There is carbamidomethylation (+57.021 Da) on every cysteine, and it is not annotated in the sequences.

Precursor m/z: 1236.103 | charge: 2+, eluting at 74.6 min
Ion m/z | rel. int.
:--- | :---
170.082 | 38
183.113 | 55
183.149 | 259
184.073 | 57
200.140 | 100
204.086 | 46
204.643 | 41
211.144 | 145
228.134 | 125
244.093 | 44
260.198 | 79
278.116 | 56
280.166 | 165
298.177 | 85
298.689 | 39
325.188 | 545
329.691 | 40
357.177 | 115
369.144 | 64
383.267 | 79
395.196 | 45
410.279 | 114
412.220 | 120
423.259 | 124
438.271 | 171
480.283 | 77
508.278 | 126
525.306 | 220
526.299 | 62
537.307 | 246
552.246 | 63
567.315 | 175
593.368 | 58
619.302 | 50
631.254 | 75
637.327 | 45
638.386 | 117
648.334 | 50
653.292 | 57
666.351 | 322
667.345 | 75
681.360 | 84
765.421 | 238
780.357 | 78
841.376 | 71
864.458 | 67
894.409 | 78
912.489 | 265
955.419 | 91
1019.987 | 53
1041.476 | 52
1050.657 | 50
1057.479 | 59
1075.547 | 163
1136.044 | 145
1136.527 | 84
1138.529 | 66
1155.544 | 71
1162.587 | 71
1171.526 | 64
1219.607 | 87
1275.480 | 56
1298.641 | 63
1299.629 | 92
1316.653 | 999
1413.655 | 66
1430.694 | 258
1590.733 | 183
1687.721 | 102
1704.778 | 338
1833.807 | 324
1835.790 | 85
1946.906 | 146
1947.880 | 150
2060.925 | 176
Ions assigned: {"b2-H2O": 183.11, "internal PI-CO": 183.15, "internal IN-CO": 200.14, "internal PI": 211.14, "internal IN": 228.13, "internal EN": 244.09, "y2": 260.20, "internal NY": 278.12, "b3-H2O": 280.17, "b3": 298.18, "internal PIN": 325.19, "internal NLE": 357.18, "internal SPIN": 412.22, "y3": 423.26, "internal PINL": 438.27, "b5-NH3": 508.28, "b5": 525.31, "y4": 537.31, "internal PGSYF": 552.25, "internal PINLE": 567.32, "b6": 638.39, "y5-H2O": 648.33, "y5": 666.35, "internal PINLEN": 681.36, "y6": 765.42, "b8-NH3": 864.46, "y7": 912.49, "y8": 1075.55, "y19++": 1136.04, "b10-NH3": 1138.53, "b10": 1155.54, "y9": 1162.59, "y10": 1219.61, "y11-H2O": 1298.64, "y11-NH3": 1299.63, "y11": 1316.65, "y12-NH3": 1413.66, "y12": 1430.69, "y13": 1590.73, "y14-NH3": 1687.72, "y14": 1704.78, "y15": 1833.81, "y16": 1946.91, "y17": 2060.93}
Ranked matches:
* ISPINLENCNPGSYFVENYIK - 0.99
Molecular formula: C111H167N27O35S | Theoretical neutral mass: 2470.1839 Da | Matched intensity: 79% | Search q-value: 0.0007 | Precursor neutral mass: 2470.191 Da | Specificity: one end was not made by the enzyme

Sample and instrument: Peptides were generated by digestion with trypsin. Fragmentation mode: HCD.